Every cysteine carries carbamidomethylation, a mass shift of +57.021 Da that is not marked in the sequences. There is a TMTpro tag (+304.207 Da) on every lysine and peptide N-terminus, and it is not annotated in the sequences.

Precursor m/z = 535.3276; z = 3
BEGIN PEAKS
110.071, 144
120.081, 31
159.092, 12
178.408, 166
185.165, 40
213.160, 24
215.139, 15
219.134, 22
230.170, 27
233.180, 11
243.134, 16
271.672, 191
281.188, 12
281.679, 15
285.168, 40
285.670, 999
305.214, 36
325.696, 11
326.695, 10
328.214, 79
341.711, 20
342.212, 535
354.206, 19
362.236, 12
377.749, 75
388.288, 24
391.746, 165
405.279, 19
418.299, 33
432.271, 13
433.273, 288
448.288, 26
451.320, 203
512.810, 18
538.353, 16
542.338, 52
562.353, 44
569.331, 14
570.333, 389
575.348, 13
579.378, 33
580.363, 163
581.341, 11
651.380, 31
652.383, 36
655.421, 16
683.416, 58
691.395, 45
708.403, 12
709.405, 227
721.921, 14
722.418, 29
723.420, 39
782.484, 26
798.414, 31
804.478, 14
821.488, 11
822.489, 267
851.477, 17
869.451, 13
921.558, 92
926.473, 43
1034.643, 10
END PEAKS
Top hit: GAHLVLEEK (0.99)
Mods: only the fixed ones | Theoretical neutral mass: 1602.9590 Da | Precursor mass error: +1.2 ppm | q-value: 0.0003 | Protein's organism: Homo sapiens | Observed mass: 1602.961 Da | Termini: one end was not made by the enzyme
Fragment matches:
Imm-H	110.071
internal-LV-CO	185.165
internal-LV	213.160
internal-LE-CO	215.139
internal-LE	243.134
y2-H2O^2	281.679
b3^2	285.670
cleaved tag	305.214
b4^2	342.212
b1	362.236
b5^2	391.746
a2	405.279
b2	433.273
b6^2	448.288
y1	451.320
b7^2	512.810
a3	542.338
y2-H2O	562.353
b3	570.333
y2	580.363
a4	655.421
b4	683.416
y3-H2O	691.395
y3	709.405
b5	782.484
y4-H2O	804.478
y4	822.489
y5	921.558
y6	1034.643

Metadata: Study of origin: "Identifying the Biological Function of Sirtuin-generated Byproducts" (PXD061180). The sample under study is from Homo sapiens. The sample: strain: HCT116; material: cell lysate; extract: soluble fraction after 48-58 °C heat gradient; multiplexed treatments: water control, O-acetyl-ADP-ribose, ADP-ribose, nicotinamide, NAD, AMP (1 mM each). Protein cleavage by trypsin. Instrument and fragmentation method: Orbitrap Fusion Lumos, HCD.